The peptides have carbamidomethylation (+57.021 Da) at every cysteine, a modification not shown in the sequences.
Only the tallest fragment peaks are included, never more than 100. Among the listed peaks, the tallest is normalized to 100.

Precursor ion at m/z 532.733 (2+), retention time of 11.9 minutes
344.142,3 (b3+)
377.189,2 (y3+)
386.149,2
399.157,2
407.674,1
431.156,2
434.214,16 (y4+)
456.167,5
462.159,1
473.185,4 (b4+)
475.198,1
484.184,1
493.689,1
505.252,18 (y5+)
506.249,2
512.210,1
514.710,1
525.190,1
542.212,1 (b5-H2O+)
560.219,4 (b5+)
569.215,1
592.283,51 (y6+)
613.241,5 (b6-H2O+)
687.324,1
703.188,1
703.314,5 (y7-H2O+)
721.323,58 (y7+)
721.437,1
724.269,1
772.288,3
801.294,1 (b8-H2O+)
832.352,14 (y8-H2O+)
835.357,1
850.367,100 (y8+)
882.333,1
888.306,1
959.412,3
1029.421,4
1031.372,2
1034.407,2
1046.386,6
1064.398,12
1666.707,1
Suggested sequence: DVEESAGMAR (99%)
Elemental formula: C41H69N13O18S | Calculated monoisotopic mass: 1063.4604 Da | Bond coverage: 6 of 9 | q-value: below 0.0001 | From protein: SAP domain-containing protein (PDIGIT_LOCUS11761, A0A9W4XUY4) | Protein positions: 212-221 | Protein's organism: Periconia digitata | Precursor neutral mass: 1063.451 Da

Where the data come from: The sample is from Periconia digitata. The sample: strain: Y3 (CNCM I-4278); material: mycelium. Proteolysis: trypsin. The spectra were recorded on timsTOF Pro.